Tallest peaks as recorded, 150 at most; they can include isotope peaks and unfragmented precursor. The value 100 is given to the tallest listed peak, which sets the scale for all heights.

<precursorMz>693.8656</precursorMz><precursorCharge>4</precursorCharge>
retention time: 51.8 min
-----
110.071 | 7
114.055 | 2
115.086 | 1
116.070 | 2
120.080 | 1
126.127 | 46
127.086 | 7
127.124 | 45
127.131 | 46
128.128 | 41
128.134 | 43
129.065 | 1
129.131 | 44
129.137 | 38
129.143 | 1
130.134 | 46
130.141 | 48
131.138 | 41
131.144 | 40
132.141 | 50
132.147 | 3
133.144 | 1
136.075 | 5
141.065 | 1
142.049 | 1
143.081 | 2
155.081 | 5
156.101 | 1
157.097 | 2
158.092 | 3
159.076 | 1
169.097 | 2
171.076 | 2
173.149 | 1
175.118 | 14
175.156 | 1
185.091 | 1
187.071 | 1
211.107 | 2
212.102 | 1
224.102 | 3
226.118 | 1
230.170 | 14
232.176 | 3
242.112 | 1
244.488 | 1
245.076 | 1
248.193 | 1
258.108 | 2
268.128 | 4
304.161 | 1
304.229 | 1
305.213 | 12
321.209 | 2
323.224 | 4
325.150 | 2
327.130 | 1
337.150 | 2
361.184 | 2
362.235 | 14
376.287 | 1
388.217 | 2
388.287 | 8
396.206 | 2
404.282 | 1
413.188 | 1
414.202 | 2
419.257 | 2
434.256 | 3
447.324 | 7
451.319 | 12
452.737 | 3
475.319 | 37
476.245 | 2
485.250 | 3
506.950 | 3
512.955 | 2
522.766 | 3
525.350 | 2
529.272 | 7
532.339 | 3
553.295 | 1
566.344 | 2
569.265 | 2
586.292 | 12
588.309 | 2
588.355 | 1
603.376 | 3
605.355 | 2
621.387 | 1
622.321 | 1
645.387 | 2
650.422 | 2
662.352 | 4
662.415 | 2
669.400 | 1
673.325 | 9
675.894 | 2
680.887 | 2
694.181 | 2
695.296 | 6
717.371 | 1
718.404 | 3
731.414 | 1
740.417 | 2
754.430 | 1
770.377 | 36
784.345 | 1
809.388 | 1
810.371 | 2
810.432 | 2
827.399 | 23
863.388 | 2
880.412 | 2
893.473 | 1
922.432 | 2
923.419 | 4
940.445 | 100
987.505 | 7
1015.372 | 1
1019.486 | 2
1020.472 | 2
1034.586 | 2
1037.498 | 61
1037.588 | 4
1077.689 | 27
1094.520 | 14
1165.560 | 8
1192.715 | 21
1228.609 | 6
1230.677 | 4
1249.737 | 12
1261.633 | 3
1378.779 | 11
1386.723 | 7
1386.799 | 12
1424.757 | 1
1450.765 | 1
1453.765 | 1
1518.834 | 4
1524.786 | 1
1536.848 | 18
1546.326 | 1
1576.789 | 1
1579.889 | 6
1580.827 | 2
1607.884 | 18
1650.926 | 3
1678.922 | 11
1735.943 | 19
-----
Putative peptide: (+304.21)-GLP(+15.99)GK(+304.21)DGETGAAGPP(+15.99)GPSGPAGER - likely
Measured neutral mass: 2771.433 Da
Fragment ions:
115.09  int AA-CO
126.13  reporter
127.09  int GP-CO
127.12  reporter
127.13  reporter
128.13  reporter
128.13  reporter
129.07  int GA
129.13  reporter
129.14  reporter
129.14  reporter
130.13  reporter
130.14  reporter
131.14  reporter
131.14  reporter
132.14  reporter
132.15  reporter
133.14  reporter
141.07  int TG-H2O
143.08  int AA
155.08  int GP
157.10  int PS-CO
158.09  y1-NH3
159.08  int TG
169.10  int PA
171.08  int P(+15.99)G
175.12  y1
185.09  int PS
187.07  int GE
211.11  int PP(+15.99)
224.10  int GPS-H2O
226.12  int AGP
242.11  int GPS
258.11  int AGE
268.13  int GPP(+15.99)
304.16  y2
305.21  cleaved tag
325.15  int GPP(+15.99)G
361.18  y3
362.24  b1
414.20  y9 2+
447.32  a2
475.32  b2
529.27  y5
569.27  y6-NH3
586.29  y6
603.38  int P(+15.99)GK(+304.21)
605.36  int GK(+304.21)D
645.39  b4
673.33  y7
680.89  b8-H2O 2+
718.40  int P(+15.99)GK(+304.21)D
731.41  b9-H2O 2+
740.42  b9 2+
770.38  y8
809.39  y9-H2O
810.37  y9-NH3
827.40  y9
922.43  y10-H2O
923.42  y10-NH3
940.45  y10
1019.49  y11-H2O
1020.47  y11-NH3
1037.50  y11
1077.69  b5
1094.52  y12
1165.56  y13
1192.72  b6
1249.74  b7
1378.78  b8
1386.72  precursor 2+
1518.83  b10-H2O
1536.85  b10
1579.89  a11
1607.88  b11
1650.93  a12
1678.92  b12
1735.94  b13

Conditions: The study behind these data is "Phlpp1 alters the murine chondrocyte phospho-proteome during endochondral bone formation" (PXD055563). The sample is from Mus musculus. Conditions of this sample: material: chondrocytes; extract: total protein (unenriched); fraction: 02. Protease for the digest: trypsin. Measurements were performed with Orbitrap Fusion Lumos as the instrument.